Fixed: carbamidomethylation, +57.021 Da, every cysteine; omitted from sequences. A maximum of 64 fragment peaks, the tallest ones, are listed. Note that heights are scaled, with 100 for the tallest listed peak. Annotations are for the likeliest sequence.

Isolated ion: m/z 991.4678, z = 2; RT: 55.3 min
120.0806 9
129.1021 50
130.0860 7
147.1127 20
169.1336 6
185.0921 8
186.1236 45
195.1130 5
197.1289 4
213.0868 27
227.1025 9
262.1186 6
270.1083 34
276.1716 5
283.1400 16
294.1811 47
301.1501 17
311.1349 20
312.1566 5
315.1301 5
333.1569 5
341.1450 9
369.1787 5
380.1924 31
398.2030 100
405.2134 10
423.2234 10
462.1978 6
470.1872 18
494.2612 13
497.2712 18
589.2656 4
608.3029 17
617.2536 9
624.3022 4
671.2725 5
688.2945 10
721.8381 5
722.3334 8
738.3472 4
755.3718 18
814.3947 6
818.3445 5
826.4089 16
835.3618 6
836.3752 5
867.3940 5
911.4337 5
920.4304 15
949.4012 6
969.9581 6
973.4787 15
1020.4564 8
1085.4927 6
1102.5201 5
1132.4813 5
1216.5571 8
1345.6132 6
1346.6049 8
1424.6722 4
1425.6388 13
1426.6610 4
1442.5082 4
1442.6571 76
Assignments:
mz,ion
147.11,y1
294.18,y2
423.22,y3
494.26,y4
608.30,y5
755.37,y6
826.41,y7
973.48,y8
1102.52,y9
1216.56,y10
1345.61,y11
1442.66,y12
721.84,y12++
814.39,y14++
920.43,y16++
129.10,y1-H2O
130.09,y1-NH3
276.17,y2-H2O
405.21,y3-H2O
738.35,y6-NH3
1085.49,y9-NH3
1425.64,y12-NH3
911.43,y16-H2O++
836.38,b15-NH3++
270.11,internal-PDG
301.15,internal-DGK
315.13,internal-NAE
333.16,internal-AFN
341.15,internal-PEN
398.20,internal-PDGK
462.20,internal-NEFA
470.19,internal-PENE
617.25,internal-PENEF
624.30,internal-PDGKPE
688.29,internal-PENEFA
120.08,imm. F
722.33,y12++ isotope
1346.60,y11 isotope
Peptide call: [+43.0058]-VPDGKPENEFAFNAEFK - 0.99
Calculated monoisotopic mass: 1980.9218 Da
Bonds covered: 14 of 16
Protein: Inorganic pyrophosphatase (PPA1, Q15181)
Organism: Homo sapiens
Measured neutral mass: 1980.921 Da

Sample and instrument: organism=Homo sapiens. Recorded for this sample: clinical group: histologically normal; time: adult; material: monocytes; extract: basic reversed-phase peptide fractionation; method: basic reversed-phase fractionation, LTQ Orbitrap Elite; fraction: 03. Protease for the digest: trypsin. Fragmented by HCD.